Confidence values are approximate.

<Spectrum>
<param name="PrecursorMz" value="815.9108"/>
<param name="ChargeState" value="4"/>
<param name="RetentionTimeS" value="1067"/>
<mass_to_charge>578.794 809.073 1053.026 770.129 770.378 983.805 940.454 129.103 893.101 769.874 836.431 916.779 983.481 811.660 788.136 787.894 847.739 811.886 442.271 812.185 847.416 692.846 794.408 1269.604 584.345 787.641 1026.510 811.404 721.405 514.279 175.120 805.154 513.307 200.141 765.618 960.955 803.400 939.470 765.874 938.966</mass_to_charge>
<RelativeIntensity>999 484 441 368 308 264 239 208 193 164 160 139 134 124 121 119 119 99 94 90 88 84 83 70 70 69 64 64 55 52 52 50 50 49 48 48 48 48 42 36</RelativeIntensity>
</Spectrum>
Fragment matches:
  175.12 y1
  200.14 int. AK
  442.27 b4
  513.31 b5
  514.28 y8²⁺
  578.79 y9²⁺
  584.35 b6
  692.85 y11²⁺
  721.41 b7
  787.64 y27⁴⁺
  787.89 y27⁴⁺+i
  794.41 b15-H2O²⁺
  803.40 b15²⁺
  809.07 y20³⁺
  811.40 precursor-H2O⁴⁺
  811.66 precursor-NH3⁴⁺
  836.43 b8
  847.42 y21³⁺
  893.10 y22³⁺
  916.78 y23³⁺
  938.97 b17²⁺
  939.47 b17²⁺+i
  940.45 y24³⁺
  983.48 y25³⁺
  1053.03 b19²⁺
Peptide call: LAKEAAHDPQTVENTRDIDERGYEAIYR (90%)
Modifications: none
Elemental formula: C139H218N42O49
Monoisotopic mass: 3259.5858 Da
Precursor error: +8.7 ppm
Bond coverage: 12 of 27
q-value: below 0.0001
Source protein: Alcohol dehydrogenase (DEACI_1273, A0A8S0X475)
Position in protein: 361-388
Protein's organism: Acididesulfobacillus acetoxydans
Residues the ladder does not order: A2-K3, P9-T15, R16-D17, I18-D19, R21-Y27

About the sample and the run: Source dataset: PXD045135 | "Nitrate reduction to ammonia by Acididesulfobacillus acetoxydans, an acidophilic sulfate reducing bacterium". The sample under study is from Acididesulfobacillus acetoxydans. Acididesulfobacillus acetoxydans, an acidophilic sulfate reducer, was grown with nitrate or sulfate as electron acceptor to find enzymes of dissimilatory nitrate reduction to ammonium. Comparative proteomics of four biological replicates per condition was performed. Sample conditions: strain: DSM 29876; material: cells; medium: anoxic basal medium with glycerol and yeast extract; time: mid-exponential phase; treatment: sulfate as electron acceptor (20 mM sulfate). The enzyme used for digestion was trypsin. Tandem mass spectra were obtained on Orbitrap Exploris 480 by means of HCD fragmentation.